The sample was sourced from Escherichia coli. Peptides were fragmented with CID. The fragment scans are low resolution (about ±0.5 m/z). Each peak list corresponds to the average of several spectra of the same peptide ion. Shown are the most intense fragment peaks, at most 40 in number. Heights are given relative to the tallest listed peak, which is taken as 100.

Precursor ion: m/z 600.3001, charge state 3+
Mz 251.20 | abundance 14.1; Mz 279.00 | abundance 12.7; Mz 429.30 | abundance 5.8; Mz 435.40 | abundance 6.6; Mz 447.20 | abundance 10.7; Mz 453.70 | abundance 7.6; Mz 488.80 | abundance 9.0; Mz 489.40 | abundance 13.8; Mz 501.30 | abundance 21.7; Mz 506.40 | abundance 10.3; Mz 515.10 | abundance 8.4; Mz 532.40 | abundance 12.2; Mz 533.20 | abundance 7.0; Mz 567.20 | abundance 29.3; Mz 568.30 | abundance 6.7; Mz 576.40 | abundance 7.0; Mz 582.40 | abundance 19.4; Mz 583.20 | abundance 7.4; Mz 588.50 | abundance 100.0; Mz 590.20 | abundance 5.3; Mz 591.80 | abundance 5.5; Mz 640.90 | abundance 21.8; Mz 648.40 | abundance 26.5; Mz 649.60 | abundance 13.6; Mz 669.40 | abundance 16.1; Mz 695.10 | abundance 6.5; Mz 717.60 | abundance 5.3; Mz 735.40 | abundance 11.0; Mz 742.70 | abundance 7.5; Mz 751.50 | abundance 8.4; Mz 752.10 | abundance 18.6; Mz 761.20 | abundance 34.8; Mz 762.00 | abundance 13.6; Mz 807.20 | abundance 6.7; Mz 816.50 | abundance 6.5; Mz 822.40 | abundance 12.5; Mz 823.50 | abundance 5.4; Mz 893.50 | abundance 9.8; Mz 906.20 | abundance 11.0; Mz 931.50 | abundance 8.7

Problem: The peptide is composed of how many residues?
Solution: The peptide has 17 residues.

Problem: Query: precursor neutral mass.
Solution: Take the m/z, subtract 1.00728, multiply what remains by 3, and you get 1797.878 Da.

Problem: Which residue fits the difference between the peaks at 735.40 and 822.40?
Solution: Peak-to-peak difference 87.00; matches serine (S), residue mass 87.03.

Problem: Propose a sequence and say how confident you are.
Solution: DYSVNDLVASSFPVSAK 99%

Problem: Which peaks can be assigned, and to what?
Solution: 251.20 y5++ or a2+, 279.00 b2+, 447.20 y9++ or b4-H2O+, 453.70 b8++, 489.40 b9++, 501.30 y5+, 576.40 b11++, 640.90 b12-H2O++, 648.40 y6+, 649.60 y6+ iso1, 717.60 y14++, 735.40 y7+, 752.10 y15-H2O++, 761.20 y15++, 807.20 b7+, 822.40 y8+, 823.50 y8+ iso1, 893.50 y9+